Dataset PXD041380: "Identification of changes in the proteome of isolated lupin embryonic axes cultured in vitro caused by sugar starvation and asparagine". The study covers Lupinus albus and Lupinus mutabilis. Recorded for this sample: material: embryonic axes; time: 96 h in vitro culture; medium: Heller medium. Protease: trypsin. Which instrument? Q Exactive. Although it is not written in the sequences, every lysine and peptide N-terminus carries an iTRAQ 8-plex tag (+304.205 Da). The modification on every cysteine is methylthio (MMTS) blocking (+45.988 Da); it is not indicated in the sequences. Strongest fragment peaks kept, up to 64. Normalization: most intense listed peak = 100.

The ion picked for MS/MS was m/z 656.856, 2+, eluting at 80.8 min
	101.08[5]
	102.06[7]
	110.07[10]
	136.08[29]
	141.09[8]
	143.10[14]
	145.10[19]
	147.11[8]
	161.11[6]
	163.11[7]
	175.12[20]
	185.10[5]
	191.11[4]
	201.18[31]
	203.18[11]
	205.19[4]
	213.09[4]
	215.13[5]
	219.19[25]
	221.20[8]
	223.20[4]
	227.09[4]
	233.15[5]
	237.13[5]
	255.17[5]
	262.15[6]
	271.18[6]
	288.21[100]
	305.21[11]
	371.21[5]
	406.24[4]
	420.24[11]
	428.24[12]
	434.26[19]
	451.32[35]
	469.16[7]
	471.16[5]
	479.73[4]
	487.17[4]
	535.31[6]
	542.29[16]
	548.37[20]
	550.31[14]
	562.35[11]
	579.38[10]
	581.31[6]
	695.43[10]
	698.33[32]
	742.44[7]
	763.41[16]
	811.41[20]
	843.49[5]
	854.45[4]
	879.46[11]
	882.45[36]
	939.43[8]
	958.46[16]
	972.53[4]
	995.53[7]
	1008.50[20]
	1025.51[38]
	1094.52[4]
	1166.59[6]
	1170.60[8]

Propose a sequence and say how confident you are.
ETLDFDIR - highly likely

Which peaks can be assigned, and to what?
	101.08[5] none
	102.06[7] none
	110.07[10] none
	136.08[29] none
	141.09[8] none
	143.10[14] none
	145.10[19] none
	147.11[8] none
	161.11[6] none
	163.11[7] none
	175.12[20] y1
	185.10[5] none
	191.11[4] none
	201.18[31] none
	203.18[11] none
	205.19[4] none
	213.09[4] none
	215.13[5] none
	219.19[25] none
	221.20[8] none
	223.20[4] none
	227.09[4] none
	233.15[5] none
	237.13[5] none
	255.17[5] none
	262.15[6] none
	271.18[6] y2-NH3
	288.21[100] y2
	305.21[11] whole tag
	371.21[5] none
	406.24[4] none
	420.24[11] none
	428.24[12] none
	434.26[19] b1
	451.32[35] none
	469.16[7] none
	471.16[5] none
	479.73[4] none
	487.17[4] none
	535.31[6] b2
	542.29[16] none
	548.37[20] none
	550.31[14] none
	562.35[11] none
	579.38[10] none
	581.31[6] none
	695.43[10] none
	698.33[32] none
	742.44[7] none
	763.41[16] b4
	811.41[20] none
	843.49[5] none
	854.45[4] none
	879.46[11] y7
	882.45[36] none
	939.43[8] none
	958.46[16] none
	972.53[4] none
	995.53[7] none
	1008.50[20] none
	1025.51[38] b6
	1094.52[4] none
	1166.59[6] none
	1170.60[8] none

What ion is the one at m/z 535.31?
m/z: 535.31 | Ion: b2 | Description: the first 2 residues (ET), charge 1+

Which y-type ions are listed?
y1, y2 and y7.